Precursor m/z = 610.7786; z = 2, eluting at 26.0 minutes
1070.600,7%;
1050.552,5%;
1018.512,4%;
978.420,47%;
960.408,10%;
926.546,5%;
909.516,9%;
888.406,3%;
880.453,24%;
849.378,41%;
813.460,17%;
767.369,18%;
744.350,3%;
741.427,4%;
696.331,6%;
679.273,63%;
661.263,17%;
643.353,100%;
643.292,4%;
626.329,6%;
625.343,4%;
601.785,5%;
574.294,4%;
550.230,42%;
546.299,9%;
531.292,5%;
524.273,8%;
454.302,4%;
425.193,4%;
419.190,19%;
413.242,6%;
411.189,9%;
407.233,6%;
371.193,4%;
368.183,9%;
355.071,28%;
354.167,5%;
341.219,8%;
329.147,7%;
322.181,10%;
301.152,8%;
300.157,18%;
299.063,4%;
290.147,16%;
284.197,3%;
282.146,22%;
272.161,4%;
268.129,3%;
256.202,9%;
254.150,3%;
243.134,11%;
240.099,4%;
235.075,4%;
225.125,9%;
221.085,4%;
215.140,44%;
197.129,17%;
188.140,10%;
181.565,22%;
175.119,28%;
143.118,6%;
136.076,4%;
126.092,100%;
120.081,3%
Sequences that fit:
- ELEK[Acetyl]EMEDR [near certain, 99%]
Elemental formula: C49H81N13O21S; Error: +2.9 ppm; Explained intensity: 50%; Bonds covered: 7 of 8; Protein: Bud site selection protein 22 (BUD22, Q04347); Position in protein: 434-442; Organism: Saccharomyces cerevisiae; Order not shown by the fragments: E1-L2
Identified fragments:
1070.600,7% <none>;
1050.552,5% <none>;
1018.512,4% <none>;
978.420,47% <y(7)>;
960.408,10% <y(7)-H2O>;
926.546,5% <none>;
909.516,9% <none>;
888.406,3% <none>;
880.453,24% <none>;
849.378,41% <y(6)>;
813.460,17% <none>;
767.369,18% <none>;
744.350,3% <none>;
741.427,4% <none>;
696.331,6% <none>;
679.273,63% <y(5)>;
661.263,17% <y(5)-H2O>;
643.353,100% <none>;
643.292,4% <none>;
626.329,6% <none>;
625.343,4% <none>;
601.785,5% <none>;
574.294,4% <none>;
550.230,42% <y(4)>;
546.299,9% <none>;
531.292,5% <none>;
524.273,8% <b(4)-H2O>;
454.302,4% <none>;
425.193,4% <y(6)++>;
419.190,19% <y(3)>;
413.242,6% <internal LEK[Acetyl]>;
411.189,9% <none>;
407.233,6% <none>;
371.193,4% <none>;
368.183,9% <none>;
355.071,28% <none>;
354.167,5% <b(3)-H2O>;
341.219,8% <none>;
329.147,7% <none>;
322.181,10% <none>;
301.152,8% <none>;
300.157,18% <none>;
299.063,4% <none>;
290.147,16% <y(2)>;
284.197,3% <none>;
282.146,22% <none>;
272.161,4% <none>;
268.129,3% <none>;
256.202,9% <none>;
254.150,3% <none>;
243.134,11% <b(2)>;
240.099,4% <none>;
235.075,4% <none>;
225.125,9% <b(2)-H2O>;
221.085,4% <none>;
215.140,44% <a(2)>;
197.129,17% <none>;
188.140,10% <none>;
181.565,22% <none>;
175.119,28% <y(1)>;
143.118,6% <imm(K(ac))>;
136.076,4% <none>;
126.092,100% <imm(K(ac)-NH3)>;
120.081,3% <none>

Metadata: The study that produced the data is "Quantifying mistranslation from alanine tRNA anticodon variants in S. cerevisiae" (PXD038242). Organism: Saccharomyces cerevisiae. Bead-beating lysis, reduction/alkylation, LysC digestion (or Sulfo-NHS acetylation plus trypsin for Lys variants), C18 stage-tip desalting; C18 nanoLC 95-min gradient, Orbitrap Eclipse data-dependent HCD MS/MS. The sample: material: cells; medium: medium lacking leucine and uracil. Protease used: trypsin. Mass spectrometer: Orbitrap Eclipse. Fragmentation method: HCD.